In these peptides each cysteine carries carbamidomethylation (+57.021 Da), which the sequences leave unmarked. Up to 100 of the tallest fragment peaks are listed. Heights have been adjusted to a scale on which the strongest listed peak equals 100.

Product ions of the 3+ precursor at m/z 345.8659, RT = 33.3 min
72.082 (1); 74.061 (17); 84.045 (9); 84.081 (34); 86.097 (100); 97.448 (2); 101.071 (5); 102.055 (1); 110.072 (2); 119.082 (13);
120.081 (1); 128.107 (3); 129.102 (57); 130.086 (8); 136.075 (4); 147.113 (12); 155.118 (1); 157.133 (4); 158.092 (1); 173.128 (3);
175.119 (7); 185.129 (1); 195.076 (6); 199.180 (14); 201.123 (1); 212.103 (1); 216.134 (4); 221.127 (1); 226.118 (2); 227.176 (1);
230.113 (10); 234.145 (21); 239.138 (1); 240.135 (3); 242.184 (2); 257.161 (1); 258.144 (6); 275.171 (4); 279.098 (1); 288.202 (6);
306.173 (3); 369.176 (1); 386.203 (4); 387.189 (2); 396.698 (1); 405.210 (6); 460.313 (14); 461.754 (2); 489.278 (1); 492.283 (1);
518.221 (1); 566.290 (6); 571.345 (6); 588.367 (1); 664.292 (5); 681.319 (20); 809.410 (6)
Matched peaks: [(74.061, "y1 2+"), (84.045, "imm Q-NH3"), (84.081, "imm K-NH3"), (86.097, "imm L/I"), (101.071, "imm Q"), (129.102, "y1-H2O"), (130.086, "y1-NH3"), (136.075, "imm Y"), (147.113, "y1"), (199.180, "a2"), (227.176, "b2"), (242.184, "int. IK"), (257.161, "y2-H2O"), (258.144, "y2-NH3"), (275.171, "y2"), (279.098, "int. DY"), (386.203, "y3-NH3"), (396.698, "y6-NH3 2+"), (405.210, "y6 2+"), (461.754, "y7 2+"), (566.290, "y4"), (664.292, "y5-NH3"), (681.319, "y5"), (809.410, "y6")]
Shortlist:
  LIKDYQQK (near certain, 99%)
PTMs: none
Chemical formula: C47H78N12O14
Calculated monoisotopic mass: 1034.5760 Da
Precursor mass error: -0.2 ppm
Matched intensity: 71%
Backbone bonds with an ion: 6 of 7
Residues the ladder does not order: Y5-Q6

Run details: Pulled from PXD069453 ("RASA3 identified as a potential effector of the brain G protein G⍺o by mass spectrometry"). The origin of the sample is Mus musculus. The sample: material: whole brain lysate immunoprecipitate; treatment: control IgG IP; extract: gel plug in-gel tryptic digest. Peptides were produced with trypsin as the protease. Spectrometer: Q Exactive Plus.